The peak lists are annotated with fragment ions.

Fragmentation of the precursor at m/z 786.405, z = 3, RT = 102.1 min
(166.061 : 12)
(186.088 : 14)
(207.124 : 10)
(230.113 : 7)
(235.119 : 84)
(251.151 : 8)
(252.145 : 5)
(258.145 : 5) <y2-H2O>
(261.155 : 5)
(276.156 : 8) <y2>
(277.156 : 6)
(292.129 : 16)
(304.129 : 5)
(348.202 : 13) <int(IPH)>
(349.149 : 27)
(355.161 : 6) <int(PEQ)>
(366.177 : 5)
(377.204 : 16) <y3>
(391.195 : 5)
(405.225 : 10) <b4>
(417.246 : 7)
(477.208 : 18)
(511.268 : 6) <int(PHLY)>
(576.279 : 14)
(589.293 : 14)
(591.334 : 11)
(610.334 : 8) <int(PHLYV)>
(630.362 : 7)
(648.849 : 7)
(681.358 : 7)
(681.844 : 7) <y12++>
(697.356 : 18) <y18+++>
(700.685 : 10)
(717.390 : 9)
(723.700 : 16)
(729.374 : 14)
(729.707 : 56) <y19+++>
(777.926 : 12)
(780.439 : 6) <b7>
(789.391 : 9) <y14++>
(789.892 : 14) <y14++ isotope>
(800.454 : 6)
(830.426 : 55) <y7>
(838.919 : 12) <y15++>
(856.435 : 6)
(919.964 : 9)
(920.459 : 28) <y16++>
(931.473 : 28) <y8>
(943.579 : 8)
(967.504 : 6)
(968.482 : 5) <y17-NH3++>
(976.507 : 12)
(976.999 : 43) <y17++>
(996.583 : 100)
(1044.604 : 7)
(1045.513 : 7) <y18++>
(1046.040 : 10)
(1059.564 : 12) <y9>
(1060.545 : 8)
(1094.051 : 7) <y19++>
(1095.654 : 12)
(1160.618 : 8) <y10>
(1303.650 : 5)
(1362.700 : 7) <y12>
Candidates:
#1 GIPHLYVTNN[Deamidated]STKTPEQVTEK - about even, 55%
#2 GIPHLYVTN[Deamidated]NSTKTPEQVTEK - about even, 45%
Protein: Acid sugar phosphatase (nagD, Q99VE8)
Position in protein: 36-56

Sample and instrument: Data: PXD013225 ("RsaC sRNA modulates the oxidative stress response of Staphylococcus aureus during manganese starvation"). Species sampled: Staphylococcus aureus. Digestion was done with trypsin.